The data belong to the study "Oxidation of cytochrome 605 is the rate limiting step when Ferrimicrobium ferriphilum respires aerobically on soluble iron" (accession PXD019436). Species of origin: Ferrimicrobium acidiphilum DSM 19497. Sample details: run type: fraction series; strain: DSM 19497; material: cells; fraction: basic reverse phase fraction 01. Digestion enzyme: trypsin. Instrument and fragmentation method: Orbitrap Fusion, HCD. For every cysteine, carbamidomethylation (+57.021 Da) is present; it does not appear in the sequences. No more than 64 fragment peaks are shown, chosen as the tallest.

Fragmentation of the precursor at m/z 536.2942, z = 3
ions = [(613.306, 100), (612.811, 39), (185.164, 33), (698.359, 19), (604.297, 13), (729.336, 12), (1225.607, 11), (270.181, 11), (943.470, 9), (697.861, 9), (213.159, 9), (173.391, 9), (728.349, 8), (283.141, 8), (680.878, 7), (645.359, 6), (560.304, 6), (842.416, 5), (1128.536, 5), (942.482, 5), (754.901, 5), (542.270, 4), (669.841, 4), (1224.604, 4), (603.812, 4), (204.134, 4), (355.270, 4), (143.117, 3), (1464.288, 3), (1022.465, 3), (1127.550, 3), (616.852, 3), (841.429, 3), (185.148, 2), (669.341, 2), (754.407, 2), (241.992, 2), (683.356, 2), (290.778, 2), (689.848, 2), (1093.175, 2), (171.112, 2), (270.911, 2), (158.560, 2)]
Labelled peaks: y2 204.13, y5 542.27, y6 728.35, y7 841.43, y8 942.48, y10 1127.55, y11 1224.60, y11 2+ 612.81, y12 2+ 669.34, y13 2+ 697.86, y14 2+ 754.41, b2 213.16, b3 270.18, b12 2+ 645.36, y11-H2O 2+ 603.81, y11-NH3 2+ 604.30, a2 185.16, internal IG-CO 143.12, internal IG 171.11, internal PGQ 283.14, internal PGQTIW 683.36, y12 2+ isotope 669.84
Peptide: VIGLPGQTIWSHNGK [99%]
PTMs: none | Chemical formula: C73H115N21O20 | Monoisotopic mass: 1605.8627 Da | Share of listed intensity explained: 45% | Bonds covered: 11 of 14 | Protein match: Signal peptidase I (sipT, A0A0D8FXK4) | Species: Ferrimicrobium acidiphilum | Neutral mass: 1605.861 Da | Residues whose order the peaks leave open: G6-Q7, S11-H12, G14-K15